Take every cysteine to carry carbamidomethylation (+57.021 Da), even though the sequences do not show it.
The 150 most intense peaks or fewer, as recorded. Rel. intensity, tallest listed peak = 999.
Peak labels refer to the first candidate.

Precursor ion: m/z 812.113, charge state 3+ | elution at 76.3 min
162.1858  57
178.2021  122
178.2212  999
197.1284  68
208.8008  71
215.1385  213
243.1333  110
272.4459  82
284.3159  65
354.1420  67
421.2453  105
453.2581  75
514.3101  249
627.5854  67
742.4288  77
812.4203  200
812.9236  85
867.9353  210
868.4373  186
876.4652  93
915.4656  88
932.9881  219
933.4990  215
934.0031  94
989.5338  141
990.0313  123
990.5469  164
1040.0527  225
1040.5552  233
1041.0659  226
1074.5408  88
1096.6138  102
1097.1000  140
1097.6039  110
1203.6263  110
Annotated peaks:
215.1385  a2
243.1333  b2
514.3101  y3
742.4288  y5
867.9353  y15-NH3^2
868.4373  y15-NH3^2+i
876.4652  y15^2
932.9881  y16^2
989.5338  y17^2
990.0313  y17^2+i
1040.0527  y18^2
1040.5552  y18^2+i
1041.0659  y18^2+2i
1096.6138  y19^2
First choice: EILTLLQGVHQGAGFQDIPK(+114.04)R
How sure: very likely, 90%
Molecular formula: C108H176N32O32
Explained intensity: 44%
Backbone bonds with an ion: 7 of 20
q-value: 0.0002
Taxon: Homo sapiens
Observed mass: 2433.317 Da
Order taken from the database: E1-I2, Q7-Q16, D17-I18, P19-R21

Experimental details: Biological source: Homo sapiens. Conditions of this sample: strain: HEK293T; material: cells; genotype: mysterin ATPase mutant (K2426A/K2775A) overexpression; extract: K-ε-GG ubiquitin remnant peptide enrichment. Digest: trypsin. MS2 spectra: HCD, acquired on Orbitrap Fusion Lumos.